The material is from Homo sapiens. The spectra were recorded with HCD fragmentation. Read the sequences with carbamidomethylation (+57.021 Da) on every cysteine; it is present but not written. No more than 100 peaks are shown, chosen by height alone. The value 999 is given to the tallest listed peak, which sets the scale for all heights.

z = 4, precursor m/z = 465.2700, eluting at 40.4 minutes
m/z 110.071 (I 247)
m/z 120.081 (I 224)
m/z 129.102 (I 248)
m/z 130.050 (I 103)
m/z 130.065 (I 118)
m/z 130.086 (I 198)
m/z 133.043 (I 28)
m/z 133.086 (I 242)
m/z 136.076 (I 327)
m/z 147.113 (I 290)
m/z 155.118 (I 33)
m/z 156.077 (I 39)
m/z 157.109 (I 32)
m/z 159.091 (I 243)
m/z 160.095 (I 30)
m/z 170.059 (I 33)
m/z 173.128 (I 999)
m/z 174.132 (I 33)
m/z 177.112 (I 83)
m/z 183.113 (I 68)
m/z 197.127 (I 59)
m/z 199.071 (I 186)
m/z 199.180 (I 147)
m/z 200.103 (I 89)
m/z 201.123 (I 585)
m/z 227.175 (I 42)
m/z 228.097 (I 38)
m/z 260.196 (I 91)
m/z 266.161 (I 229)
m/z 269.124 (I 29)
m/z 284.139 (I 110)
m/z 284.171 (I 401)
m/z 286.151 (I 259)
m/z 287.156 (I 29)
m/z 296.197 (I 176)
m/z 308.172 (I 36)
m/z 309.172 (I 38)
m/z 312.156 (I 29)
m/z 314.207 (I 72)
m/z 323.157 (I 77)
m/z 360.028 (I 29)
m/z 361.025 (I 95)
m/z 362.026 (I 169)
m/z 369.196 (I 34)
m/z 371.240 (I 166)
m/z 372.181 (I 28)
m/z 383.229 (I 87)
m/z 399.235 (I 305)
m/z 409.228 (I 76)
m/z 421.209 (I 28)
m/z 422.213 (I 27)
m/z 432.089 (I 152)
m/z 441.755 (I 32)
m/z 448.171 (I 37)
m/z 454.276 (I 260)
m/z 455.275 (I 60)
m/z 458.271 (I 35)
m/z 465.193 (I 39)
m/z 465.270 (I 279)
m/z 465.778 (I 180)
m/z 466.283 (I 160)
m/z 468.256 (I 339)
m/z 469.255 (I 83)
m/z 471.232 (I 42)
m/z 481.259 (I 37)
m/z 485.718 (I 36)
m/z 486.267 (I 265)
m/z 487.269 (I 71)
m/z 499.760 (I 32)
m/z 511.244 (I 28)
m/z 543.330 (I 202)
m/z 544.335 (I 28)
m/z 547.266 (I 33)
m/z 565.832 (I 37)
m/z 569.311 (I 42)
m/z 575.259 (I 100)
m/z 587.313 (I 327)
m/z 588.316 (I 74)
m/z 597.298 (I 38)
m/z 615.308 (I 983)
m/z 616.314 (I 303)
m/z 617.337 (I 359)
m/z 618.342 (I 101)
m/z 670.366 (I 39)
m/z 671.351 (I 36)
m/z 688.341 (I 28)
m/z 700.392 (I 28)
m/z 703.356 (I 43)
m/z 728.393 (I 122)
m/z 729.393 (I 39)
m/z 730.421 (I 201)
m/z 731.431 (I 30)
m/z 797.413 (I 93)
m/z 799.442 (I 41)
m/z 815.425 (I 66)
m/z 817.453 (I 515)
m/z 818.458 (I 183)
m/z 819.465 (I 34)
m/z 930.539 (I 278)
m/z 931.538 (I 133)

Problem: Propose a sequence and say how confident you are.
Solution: RELSELSLLSLYGIHK (confidence 0.90)

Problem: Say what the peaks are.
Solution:
Imm-H	110.071
y1-H2O	129.102
y1-NH3	130.086
Imm-Y	136.076
y1	147.113
LS-CO internal	173.128
LS-CO internal isotope	174.132
LS-H2O internal	183.113
LL-CO internal	199.180
LS internal	201.123
LL internal	227.175
y2-H2O	266.161
b2-NH3	269.124
y2	284.171
b2	286.151
b2 isotope	287.156
LSL-H2O internal	296.197
GIH internal	308.172
y5²⁺	309.172
LSL internal	314.207
a3	371.240
b3	399.235
y7²⁺	409.228
SLYG internal	421.209
y4	454.276
y4 isotope	455.275
y12³⁺	458.271
b4-H2O	468.256
b4-H2O isotope	469.255
YGIH internal	471.232
b4	486.267
b4 isotope	487.269
y10²⁺	565.832
a5	587.313
a5 isotope	588.316
b5-H2O	597.298
b5	615.308
b5 isotope	616.314
y5	617.337
y5 isotope	618.342
b6	728.393
b6 isotope	729.393
y6	730.421
y6 isotope	731.431
b7-H2O	797.413
y7-H2O	799.442
b7	815.425
y7	817.453
y7 isotope	818.458
y7 2nd isotope	819.465
y8	930.539
y8 isotope	931.538